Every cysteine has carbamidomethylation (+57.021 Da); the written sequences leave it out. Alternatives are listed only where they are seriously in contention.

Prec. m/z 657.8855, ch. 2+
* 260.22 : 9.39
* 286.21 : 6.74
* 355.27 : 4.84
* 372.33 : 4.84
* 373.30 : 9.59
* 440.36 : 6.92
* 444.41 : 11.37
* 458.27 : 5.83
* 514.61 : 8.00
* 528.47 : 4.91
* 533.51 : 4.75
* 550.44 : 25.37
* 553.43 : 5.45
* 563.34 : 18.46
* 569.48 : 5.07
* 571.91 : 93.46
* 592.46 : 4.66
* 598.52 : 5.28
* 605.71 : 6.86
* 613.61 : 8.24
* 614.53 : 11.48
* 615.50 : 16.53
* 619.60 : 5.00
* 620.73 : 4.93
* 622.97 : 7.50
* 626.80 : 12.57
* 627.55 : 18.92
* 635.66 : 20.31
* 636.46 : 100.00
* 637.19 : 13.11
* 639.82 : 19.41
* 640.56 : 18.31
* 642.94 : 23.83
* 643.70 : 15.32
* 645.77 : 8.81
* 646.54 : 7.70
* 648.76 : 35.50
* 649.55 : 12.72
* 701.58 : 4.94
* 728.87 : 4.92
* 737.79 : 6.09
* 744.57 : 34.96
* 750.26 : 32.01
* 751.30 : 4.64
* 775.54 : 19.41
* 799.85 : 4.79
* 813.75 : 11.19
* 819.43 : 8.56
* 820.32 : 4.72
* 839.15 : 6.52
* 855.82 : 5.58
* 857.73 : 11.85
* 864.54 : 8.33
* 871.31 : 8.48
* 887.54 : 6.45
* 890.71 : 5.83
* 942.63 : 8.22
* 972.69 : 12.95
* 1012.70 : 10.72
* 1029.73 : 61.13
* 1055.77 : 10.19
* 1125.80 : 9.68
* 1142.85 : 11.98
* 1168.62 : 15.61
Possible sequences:
#1 TAIGDIEK[+43.0058]AILK, probability 0.90
Modified residues: carbamylation on K8; Elemental formula: C58H103N15O19; Monoisotopic mass: 1313.7555 Da; Cleavages seen: 10 of 11; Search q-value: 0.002; Protein match: Ribosome-recycling factor (frr, P81101); Position in protein: 73-84; Precursor neutral mass: 1313.756 Da; Order taken from the database: T1-A2
Annotation: y2 (260.22); b3 (286.21); y3-H2O (355.27); y3 (373.30); b5-H2O (440.36); y4 (444.41); b5 (458.27); b6-H2O (553.43); y10 2+ (571.91); y5 (615.50); prec-H2O 2+ (648.76); y6 (744.57); y7 (857.73); b9 (942.63); y8 (972.69); y9-NH3 (1012.70); y9 (1029.73); b10 (1055.77); y10-NH3 (1125.80); y10 (1142.85); b11 (1168.62)

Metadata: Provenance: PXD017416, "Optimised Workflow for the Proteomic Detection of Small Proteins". Species: Bacillus subtilis subsp. subtilis str. 168. The peptides result from digestion with trypsin. Fragmentation technique: CID. Low-resolution MS/MS; allow 0.5 m/z on fragment masses.